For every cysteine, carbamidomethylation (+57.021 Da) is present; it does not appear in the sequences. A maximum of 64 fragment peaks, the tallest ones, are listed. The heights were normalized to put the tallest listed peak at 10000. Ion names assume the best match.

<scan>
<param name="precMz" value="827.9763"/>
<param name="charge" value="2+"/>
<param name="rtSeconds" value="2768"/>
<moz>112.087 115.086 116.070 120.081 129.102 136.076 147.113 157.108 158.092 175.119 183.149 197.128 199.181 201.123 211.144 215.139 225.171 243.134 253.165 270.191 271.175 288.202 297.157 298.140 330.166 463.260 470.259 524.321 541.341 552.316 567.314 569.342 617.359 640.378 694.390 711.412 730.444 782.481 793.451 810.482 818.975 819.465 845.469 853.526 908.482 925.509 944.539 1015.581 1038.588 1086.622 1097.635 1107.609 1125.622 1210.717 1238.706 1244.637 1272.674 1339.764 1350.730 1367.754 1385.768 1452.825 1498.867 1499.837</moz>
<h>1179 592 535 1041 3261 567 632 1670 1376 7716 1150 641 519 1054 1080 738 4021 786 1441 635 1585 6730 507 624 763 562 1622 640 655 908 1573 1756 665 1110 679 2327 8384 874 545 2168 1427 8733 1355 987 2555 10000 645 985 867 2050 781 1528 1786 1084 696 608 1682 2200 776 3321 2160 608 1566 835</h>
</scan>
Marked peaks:
175.119 y1 +R
288.202 y2 +L
617.359 y5 +SLE
730.444 y6 +L
845.469 y7 +D
944.539 y8 +V
1015.581 y9 +A
1086.622 y10 +A
1272.674 y12 +GE
1385.768 y13 +L
1498.867 y14 +I
270.191 b2 +RI
569.342 b5 +LGE
640.378 b6 +A
711.412 b7 +A
810.482 b8 +V
925.509 b9 +D
463.260 b9^2+
1038.588 b10 +L
1125.622 b11 +S
1238.706 b12 +L
1367.754 b13 +E
157.108 y1-18
158.092 y1-17
271.175 y2-17
253.165 b2-17
552.316 b5-17
694.390 b7-17
793.451 b8-17
908.482 b9-17
1107.609 b11-18
1350.730 b13-17
541.341 a5
1097.635 a11
1210.717 a12
1339.764 a13
818.975 prec-18^2+
819.465 prec-17^2+
201.123 LS internal
215.139 LE-28 internal
243.134 LE internal
330.166 SLE internal
112.087 R-17 immonium
Candidate: RILGEAAVDLSLELR
Confidence: firm, 99%
Calculated mass: 1653.9414 Da; Mass error: -2.0 ppm; Cleavages seen: 13 of 14; Observed mass: 1653.938 Da; Stretches of unproven order: G4-E5

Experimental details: Sample conditions: run type: standard. The experiment used HCD for fragmentation. Source: synthetic peptides.